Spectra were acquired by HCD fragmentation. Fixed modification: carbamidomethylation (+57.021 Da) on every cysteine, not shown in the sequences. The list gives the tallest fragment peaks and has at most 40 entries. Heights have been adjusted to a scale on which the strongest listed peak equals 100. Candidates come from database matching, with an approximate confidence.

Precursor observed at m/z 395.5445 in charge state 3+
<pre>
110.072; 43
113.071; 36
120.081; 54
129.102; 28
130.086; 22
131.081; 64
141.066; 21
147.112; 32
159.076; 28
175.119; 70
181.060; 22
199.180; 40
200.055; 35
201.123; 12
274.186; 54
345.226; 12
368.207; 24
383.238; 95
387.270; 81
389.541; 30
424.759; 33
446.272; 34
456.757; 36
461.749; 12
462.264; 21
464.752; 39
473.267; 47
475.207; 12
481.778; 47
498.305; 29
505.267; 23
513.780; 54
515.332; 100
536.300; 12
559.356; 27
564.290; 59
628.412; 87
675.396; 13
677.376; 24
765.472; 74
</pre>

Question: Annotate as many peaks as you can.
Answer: 175.12 is y1, 274.19 is y2, 387.27 is y3, 515.33 is y4, 628.41 is y5, 765.47 is y6, 383.24 is y6^2, 456.76 is y7^2, 513.78 is y8^2, 159.08 is b2, 498.31 is y4-NH3, 424.76 is y7-CH4SO^2, 481.78 is y8-CH4SO^2, 505.27 is y8-NH3^2, 141.07 is b2-H2O, 131.08 is a2, 389.54 is p-H2O^3, 110.07 is immonium H

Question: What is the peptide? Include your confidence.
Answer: GTNM[+15.9949]HLQLVR - 99%

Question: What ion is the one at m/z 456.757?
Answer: At m/z 456.757 the ion is y7^2, which denotes the last 7 residues (MHLQLVR), charge 2+.

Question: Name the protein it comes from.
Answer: N-terminal EF-hand calcium-binding protein 2 (NECAB2, Q7Z6G3), residues 280 to 289.